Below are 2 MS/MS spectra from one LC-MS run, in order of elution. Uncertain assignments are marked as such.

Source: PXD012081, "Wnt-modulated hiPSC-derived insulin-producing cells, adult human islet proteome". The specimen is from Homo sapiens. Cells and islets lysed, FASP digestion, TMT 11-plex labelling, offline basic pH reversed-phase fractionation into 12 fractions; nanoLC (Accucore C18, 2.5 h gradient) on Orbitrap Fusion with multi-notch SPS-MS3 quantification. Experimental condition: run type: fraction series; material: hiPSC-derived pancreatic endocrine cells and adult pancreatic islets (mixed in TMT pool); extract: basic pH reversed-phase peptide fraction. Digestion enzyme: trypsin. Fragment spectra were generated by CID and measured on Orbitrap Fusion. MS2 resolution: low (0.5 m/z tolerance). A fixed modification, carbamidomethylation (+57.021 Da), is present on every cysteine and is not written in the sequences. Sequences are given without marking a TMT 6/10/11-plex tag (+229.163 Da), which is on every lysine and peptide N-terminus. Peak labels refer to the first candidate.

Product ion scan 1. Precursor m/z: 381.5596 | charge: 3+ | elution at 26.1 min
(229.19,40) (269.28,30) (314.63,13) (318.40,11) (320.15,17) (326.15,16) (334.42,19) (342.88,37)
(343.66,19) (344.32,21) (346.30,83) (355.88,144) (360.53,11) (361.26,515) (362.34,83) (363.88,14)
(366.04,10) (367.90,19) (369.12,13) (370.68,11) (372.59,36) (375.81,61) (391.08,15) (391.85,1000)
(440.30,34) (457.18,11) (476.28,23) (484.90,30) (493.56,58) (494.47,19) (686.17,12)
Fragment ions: 361.26 = y2; 476.28 = y3; 229.19 = b2++; 391.85 = b5++; 484.90 = b6++; 440.30 = b2-NH3; 375.81 = parent-H2O+++; 362.34 = y2 isotope
Ranked matches:
1. ARPLDWR (70%)
2. something unlisted (30%)

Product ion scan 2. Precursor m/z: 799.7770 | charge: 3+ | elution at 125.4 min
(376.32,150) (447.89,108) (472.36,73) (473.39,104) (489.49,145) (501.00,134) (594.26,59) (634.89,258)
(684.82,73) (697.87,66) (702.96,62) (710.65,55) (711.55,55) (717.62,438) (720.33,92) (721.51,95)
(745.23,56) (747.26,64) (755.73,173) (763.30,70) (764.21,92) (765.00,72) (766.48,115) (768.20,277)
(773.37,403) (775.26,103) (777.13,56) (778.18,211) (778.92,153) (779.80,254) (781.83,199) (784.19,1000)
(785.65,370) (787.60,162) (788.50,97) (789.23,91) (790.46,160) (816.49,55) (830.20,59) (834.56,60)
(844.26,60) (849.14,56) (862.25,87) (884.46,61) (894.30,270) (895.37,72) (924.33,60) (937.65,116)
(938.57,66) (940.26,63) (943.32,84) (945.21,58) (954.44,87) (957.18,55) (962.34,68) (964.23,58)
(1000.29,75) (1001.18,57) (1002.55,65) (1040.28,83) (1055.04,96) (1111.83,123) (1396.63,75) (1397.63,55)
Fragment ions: none
Ranked matches: unidentified